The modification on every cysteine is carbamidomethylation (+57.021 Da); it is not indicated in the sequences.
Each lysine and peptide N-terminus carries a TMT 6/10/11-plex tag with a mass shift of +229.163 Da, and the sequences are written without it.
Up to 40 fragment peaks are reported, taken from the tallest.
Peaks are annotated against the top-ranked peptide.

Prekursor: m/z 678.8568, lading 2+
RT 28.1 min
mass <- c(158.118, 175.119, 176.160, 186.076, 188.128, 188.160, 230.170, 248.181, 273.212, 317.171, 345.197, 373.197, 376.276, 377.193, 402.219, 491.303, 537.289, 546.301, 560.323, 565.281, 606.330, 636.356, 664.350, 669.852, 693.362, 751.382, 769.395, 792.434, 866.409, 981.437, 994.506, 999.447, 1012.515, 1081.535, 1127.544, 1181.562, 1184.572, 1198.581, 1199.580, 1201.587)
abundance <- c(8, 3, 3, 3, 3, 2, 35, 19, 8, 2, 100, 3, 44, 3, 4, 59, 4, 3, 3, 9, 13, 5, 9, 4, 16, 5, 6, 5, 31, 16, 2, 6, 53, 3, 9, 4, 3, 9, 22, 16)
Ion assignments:
  376.276 y1 +K
  491.303 y2 +D
  606.330 y3 +N[Deamidated]
  693.362 y4 +S
  792.434 y5 +V
  1012.515 y7 +GY
  345.197 b1 +N[Deamidated]
  402.219 b2 +G
  565.281 b3 +Y
  664.350 b4 +V
  751.382 b5 +S
  866.409 b6 +N[Deamidated]
  981.437 b7 +D
  994.506 y7-H2O
  537.289 a3
  636.356 a4
  669.852 precursor-H2O++
  230.170 intact tag
Best candidate: N[Deamidated]GYVSN[Deamidated]DK 0.99
Calculated monoisotopic mass: 1355.6975 Da | Mass error: +1.2 ppm | Protein's organism: Mus musculus

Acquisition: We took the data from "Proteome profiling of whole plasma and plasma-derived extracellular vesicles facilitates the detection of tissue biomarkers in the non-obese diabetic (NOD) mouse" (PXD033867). The sample is from Mus musculus. Plasma from pre-diabetic NOD mice (a type 1 diabetes model) was profiled as whole depleted plasma and as plasma-derived extracellular vesicle fractions. The aim was to test whether parallel analysis increases proteome depth and helps find tissue-enriched proteins. Sample conditions: strain: NOD; fraction: HiRIEF fraction 01. Enzyme used for proteolysis: trypsin. Fragmentation by HCD; spectra measured on Q Exactive HF.